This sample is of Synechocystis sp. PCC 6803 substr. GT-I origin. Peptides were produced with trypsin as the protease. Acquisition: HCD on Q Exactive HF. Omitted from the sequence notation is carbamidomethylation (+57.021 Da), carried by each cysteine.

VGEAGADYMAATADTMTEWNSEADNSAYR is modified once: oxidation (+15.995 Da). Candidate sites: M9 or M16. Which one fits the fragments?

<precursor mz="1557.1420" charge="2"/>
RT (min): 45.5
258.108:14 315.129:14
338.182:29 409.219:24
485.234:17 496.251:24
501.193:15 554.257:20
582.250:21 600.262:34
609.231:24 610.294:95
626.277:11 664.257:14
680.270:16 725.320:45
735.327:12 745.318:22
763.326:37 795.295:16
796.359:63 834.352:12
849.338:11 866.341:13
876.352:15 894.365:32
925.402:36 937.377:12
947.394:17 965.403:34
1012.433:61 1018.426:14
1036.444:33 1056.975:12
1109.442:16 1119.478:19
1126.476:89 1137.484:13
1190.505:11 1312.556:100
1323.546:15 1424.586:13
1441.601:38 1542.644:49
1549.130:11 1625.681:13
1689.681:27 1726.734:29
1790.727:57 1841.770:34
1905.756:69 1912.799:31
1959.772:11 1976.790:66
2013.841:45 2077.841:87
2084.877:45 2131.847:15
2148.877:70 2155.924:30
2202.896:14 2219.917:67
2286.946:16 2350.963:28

Take y16 at 1905.756, y18 at 2077.841 and y19 at 2148.877: this evidence fits M16 and not M9. The peptide is VGEAGADYMAATADTM[+15.9949]TEWNSEADNSAYR, with the modification on M16.

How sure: highly likely
Other possibilities: GVEAGADYMAATADTM[+15.9949]TEWNSEADNSAYR (less likely)
What each peak is for the leading candidate: 1312.556 y11; 610.294 y5; 1126.476 y10; 2077.841 y18; 2148.877 y19; 1905.756 y16; 2219.917 y20; 1976.790 y17; 796.359 y7; 1012.433 y9; 1790.727 y15; 1542.644 y13; 725.320 y6; 2084.877 y19-CH4SO; 2013.841 y18-CH4SO; 1441.601 y12; 763.326 b8; 925.402 y8; 965.403 b10; 600.262 b7; 1036.444 b11; 894.365 b9; 1912.799 y17-CH4SO; 2155.924 y20-CH4SO; 338.182 y2; 1726.734 y15-CH4SO; 2350.963 y21; 1689.681 y14; 409.219 y3; 496.251 y4; 745.318 b8-H2O; 582.250 b7-H2O; 1119.478 b12-H2O; 947.394 b10-H2O; 485.234 b6; 1109.442 y10-NH3; 2286.946 y21-CH4SO; 1323.546 b14; 2131.847 y19-NH3; 876.352 b9-H2O; 315.129 internal GEAG; 1018.426 b11-H2O; 2202.896 y20-NH3; 258.108 internal GEA; 1625.681 y14-CH4SO; 1137.484 b12; 735.327 a8; 1190.505 b13-H2O; 1959.772 y17-NH3